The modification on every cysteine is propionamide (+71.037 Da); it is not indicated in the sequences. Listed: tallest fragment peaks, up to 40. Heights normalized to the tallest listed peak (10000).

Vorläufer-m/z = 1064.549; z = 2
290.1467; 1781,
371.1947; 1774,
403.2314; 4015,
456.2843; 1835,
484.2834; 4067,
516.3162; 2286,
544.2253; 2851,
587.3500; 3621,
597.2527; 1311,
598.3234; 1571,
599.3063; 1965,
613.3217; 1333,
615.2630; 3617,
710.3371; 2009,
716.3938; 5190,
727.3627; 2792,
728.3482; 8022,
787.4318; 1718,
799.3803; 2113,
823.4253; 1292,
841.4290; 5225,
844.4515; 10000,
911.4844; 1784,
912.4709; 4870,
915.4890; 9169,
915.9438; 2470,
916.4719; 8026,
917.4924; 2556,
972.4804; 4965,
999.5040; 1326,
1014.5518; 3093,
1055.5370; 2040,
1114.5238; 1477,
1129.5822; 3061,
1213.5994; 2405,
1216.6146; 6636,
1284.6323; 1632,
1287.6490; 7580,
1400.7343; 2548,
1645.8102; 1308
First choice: ALIN[Deamidated]ADELASDVAGAEALLDR - 90%
Modifications: deamidation on N4
Monoisotopic mass: 2127.0695 Da
Species: Homo sapiens
Annotation: 844.4515 (y8), 915.4890 (y9), 728.3482 (b7), 1287.6490 (y13), 1216.6146 (y12), 841.4290 (b8), 716.3938 (y6), 972.4804 (y19^2), 912.4709 (b9), 484.2834 (b5), 403.2314 (y3), 587.3500 (y5), 1014.5518 (y10), 1129.5822 (y11), 1400.7343 (y14), 915.9438 (y18^2), 1213.5994 (b12), 516.3162 (y4), 1055.5370 (p-18^2), 710.3371 (b7-18), 599.3063 (b6), 456.2843 (a5), 290.1467 (y2), 787.4318 (y7), 1284.6323 (b13), 1114.5238 (b11), 999.5040 (b10), 823.4253 (b8-18)

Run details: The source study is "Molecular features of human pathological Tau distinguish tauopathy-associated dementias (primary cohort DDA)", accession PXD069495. The sample was obtained from Homo sapiens. Enzyme used for proteolysis: trypsin. Tandem mass spectra were obtained on timsTOF Pro.